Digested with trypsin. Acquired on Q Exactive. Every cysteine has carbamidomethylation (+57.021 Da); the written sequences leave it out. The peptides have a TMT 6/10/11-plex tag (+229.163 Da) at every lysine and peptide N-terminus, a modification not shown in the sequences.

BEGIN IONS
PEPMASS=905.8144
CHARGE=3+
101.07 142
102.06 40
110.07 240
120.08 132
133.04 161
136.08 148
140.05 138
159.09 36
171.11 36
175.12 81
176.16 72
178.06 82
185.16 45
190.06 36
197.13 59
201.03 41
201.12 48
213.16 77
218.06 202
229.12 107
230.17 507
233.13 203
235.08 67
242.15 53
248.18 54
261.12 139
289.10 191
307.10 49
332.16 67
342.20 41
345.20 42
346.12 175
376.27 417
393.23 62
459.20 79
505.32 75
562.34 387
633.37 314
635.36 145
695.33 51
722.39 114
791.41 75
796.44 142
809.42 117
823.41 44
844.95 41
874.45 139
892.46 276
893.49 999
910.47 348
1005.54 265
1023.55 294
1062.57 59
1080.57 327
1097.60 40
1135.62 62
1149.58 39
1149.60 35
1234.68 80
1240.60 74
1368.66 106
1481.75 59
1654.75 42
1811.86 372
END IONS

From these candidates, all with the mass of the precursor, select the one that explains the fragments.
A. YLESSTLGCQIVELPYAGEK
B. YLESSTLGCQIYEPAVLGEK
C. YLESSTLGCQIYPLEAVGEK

Choice A (YLESSTLGCQIVELPYAGEK).

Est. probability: 0.99
Marked peaks: 893.49 -> y6, 230.17 -> whole tag, 376.27 -> y1, 562.34 -> y3, 910.47 -> b6, 1080.57 -> b8, 633.37 -> y4, 1023.55 -> b7, 892.46 -> b6-H2O, 1005.54 -> b7-H2O, 233.13 -> int. PY-CO, 218.06 -> int. GC, 289.10 -> int. CQ, 346.12 -> int. GCQ, 133.04 -> C(cam) immonium, 136.08 -> Y immonium, 635.36 -> b3, 101.07 -> Q immonium, 796.44 -> y5, 261.12 -> int. PY, 809.42 -> b5, 722.39 -> b4, 229.12 -> int. VE, 1368.66 -> b10, 1234.68 -> y9, 459.20 -> int. LGCQ, 213.16 -> int. IV, 791.41 -> b5-H2O, 505.32 -> y2, 1240.60 -> b9, 332.16 -> int. PYA, 1135.62 -> y8, 393.23 -> b1, 1062.57 -> b8-H2O, 1481.75 -> b11, 242.15 -> int. QI, 201.12 -> int. VE-CO, 185.16 -> int. IV-CO, 342.20 -> int. IVE, 102.06 -> E immonium, 190.06 -> int. GC-CO, 171.11 -> int. LG